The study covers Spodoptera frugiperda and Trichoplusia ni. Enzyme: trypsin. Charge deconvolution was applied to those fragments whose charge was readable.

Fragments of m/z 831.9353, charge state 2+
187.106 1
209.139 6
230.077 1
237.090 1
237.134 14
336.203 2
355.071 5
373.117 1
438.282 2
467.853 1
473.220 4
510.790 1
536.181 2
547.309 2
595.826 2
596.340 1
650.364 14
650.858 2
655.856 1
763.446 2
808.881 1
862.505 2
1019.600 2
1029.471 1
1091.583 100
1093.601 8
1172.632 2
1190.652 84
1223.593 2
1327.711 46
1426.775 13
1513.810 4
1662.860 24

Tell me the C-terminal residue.
Methionine (M)

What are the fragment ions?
{"237.090": "y2", "473.220": "y4", "438.282": "b4", "650.364": "b6", "763.446": "b7", "862.505": "b8", "1091.583": "b10", "1190.652": "b11", "595.826": "b11++", "1327.711": "b12", "1426.775": "b13", "1513.810": "b14", "1172.632": "b11-H2O", "1662.860": "prec", "187.106": "VS internal", "209.139": "VH-CO internal", "230.077": "ND internal", "237.134": "VH internal", "336.203": "VHV internal"}

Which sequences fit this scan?
APIRPDLVNDVHVSM
Match confidence: secure, 99%
Next best: none

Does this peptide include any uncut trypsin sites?
None were missed.

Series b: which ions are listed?
b4, b6, b7, b8, b10, b11, b12, b13 and b14.

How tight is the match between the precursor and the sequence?
With a calculated m/z of 831.9352, the error comes to +0.1 ppm.